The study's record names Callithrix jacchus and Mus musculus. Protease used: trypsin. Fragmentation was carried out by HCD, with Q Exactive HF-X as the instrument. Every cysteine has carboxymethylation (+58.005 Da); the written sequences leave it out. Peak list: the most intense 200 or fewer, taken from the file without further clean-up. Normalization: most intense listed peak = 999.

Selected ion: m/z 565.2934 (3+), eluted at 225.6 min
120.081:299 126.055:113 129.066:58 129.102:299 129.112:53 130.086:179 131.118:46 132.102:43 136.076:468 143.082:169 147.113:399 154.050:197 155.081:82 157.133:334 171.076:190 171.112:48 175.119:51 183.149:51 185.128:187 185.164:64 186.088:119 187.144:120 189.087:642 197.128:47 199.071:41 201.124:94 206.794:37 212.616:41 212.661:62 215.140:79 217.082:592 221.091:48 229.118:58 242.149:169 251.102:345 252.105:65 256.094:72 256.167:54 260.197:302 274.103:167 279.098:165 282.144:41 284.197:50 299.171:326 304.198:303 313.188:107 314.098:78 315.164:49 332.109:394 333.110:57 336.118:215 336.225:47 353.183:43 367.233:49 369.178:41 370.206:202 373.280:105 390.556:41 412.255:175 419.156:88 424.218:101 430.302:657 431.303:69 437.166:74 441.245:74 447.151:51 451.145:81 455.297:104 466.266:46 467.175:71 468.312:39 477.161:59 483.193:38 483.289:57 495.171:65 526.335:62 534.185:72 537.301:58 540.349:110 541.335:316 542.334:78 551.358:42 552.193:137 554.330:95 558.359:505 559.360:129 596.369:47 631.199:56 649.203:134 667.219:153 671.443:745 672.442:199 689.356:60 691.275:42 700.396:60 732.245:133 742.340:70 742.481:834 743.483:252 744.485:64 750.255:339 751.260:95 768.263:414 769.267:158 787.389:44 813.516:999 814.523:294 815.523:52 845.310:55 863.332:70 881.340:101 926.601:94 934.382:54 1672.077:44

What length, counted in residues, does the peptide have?
The peptide has 16 residues.

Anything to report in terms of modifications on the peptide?
No, none.

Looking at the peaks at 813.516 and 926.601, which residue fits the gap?
A residue mass of 113.084, that of leucine or isoleucine (L/I), matches the observed gap of 113.085.

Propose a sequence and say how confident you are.
SEDYGDTLAAIQGLLK
Estimated confidence: 99%

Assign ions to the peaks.
129.102 (y1-H2O) | 130.086 (y1-NH3) | 136.076 (imm. Y) | 143.082 (int(AA)) | 147.113 (y1) | 157.133 (int(LA-CO)) | 171.112 (int(GL)) | 185.128 (int(LA)) | 186.088 (int(QG)) | 187.144 (y3 2+) | 189.087 (a2) | 197.128 (int(TL-H2O)) | 199.071 (b2-H2O) | 215.140 (int(TL)) | 217.082 (b2) | 221.091 (int(YG)) | 242.149 (int(IQ)) | 251.102 (int(DY-CO)) | 252.105 (int(DY-CO) iso1) | 256.094 (int(GDT-H2O)) | 256.167 (int(LAA)) | 260.197 (y2) | 274.103 (int(GDT)) | 279.098 (int(DY)) | 284.197 (int(GLL)) | 299.171 (int(IQG)) | 313.188 (int(AIQ)) | 314.098 (b3-H2O) | 332.109 (b3) | 333.110 (b3 iso1) | 336.118 (int(DYG)) | 336.225 (y6 2+) | 370.206 (int(AIQG)) | 373.280 (y3) | 412.255 (int(IQGL)) | 430.302 (y4) | 431.303 (y4 iso1) | 437.166 (int(YGDT)) | 451.145 (int(DYGD)) | 467.175 (a4) | 477.161 (b4-H2O) | 495.171 (b4) | 534.185 (b5-H2O) | 541.335 (y5-NH3) | 542.334 (y5-NH3 iso1) | 552.193 (b5) | 558.359 (y5) | 559.360 (y5 iso1) | 649.203 (b6-H2O) | 667.219 (b6) | 671.443 (y6) | 672.442 (y6 iso1) | 742.481 (y7) | 743.483 (y7 iso1) | 744.485 (y7 iso2) | 750.255 (b7-H2O) | 751.260 (b7-H2O iso1) | 768.263 (b7) | 769.267 (b7 iso1) | 813.516 (y8) | 814.523 (y8 iso1) | 815.523 (y8 iso2) | 863.332 (b8-H2O) | 926.601 (y9) | 934.382 (b9-H2O)